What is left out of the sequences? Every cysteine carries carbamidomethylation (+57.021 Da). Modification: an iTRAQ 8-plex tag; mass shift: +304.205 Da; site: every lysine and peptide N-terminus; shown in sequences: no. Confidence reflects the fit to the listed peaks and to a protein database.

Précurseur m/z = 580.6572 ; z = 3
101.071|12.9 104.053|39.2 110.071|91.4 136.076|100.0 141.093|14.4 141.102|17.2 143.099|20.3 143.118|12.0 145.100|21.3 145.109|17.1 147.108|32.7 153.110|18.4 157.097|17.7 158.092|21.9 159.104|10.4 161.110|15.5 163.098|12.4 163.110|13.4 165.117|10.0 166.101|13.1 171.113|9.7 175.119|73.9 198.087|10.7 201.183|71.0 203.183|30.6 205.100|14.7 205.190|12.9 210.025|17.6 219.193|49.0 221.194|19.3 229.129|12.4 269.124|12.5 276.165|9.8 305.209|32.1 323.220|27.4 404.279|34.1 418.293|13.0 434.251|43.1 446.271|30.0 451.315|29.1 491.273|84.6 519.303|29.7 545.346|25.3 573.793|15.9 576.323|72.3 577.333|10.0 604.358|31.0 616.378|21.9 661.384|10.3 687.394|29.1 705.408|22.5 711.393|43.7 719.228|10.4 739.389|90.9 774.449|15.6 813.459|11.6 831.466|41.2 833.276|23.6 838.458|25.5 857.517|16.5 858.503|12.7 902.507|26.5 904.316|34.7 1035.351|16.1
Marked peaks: 175.119: y1+ +R; 446.271: y4+ +TVA; 545.346: y5+ +V; 616.378: y6+ +A; 774.449: y8+ +GT; 831.466: y9+ +G; 902.507: y10+ +A; 404.279: b1+ +V; 519.303: b2+ +D; 576.323: b3+ +G; 739.389: b4+ +Y; 838.458: b5+ +V; 158.092: y1-NH3+; 229.129: y2-NH3+; 813.459: y9-H2O+; 711.393: a4+; 136.076: immonium Y; 305.209: whole tag
Candidates, best first:
  VDGYVAGGTAVTVAR - firm
PTMs: only the fixed ones; Intensity explained: 40%; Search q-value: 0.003; Cleavage: one end was not made by the enzyme

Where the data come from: This sample is of Prorocentrum donghaiense origin. Recorded for this sample: material: cells; medium: K medium in filtered seawater (30 psu); itraq mix: 19, 22, 25 and 28 °C, two biological replicates each. The sample was digested using trypsin. Peptides were fragmented with HCD and the spectra were recorded on Q Exactive.